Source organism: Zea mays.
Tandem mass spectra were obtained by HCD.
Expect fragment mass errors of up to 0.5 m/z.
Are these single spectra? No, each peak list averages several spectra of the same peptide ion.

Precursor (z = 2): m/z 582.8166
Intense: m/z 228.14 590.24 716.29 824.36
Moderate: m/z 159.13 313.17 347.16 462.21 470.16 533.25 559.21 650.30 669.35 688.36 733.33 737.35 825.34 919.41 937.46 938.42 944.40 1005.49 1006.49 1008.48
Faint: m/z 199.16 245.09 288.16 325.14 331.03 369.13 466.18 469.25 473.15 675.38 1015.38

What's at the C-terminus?
K = lysine.

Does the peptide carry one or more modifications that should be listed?
No modifications to list.

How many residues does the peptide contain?
Residues: 12.

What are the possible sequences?
GVALSFGADVTK [near certain]

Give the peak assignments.
mz,ion
228.14,b3
313.17,a4
347.16,y3
369.13,y7++
462.21,y4
469.25,y9++
533.25,y5
590.24,y6
675.38,a8
737.35,y7
824.36,y8
825.34,y8 M+1
919.41,y9-H2O
937.46,y9
938.42,y9 M+1
1008.48,y10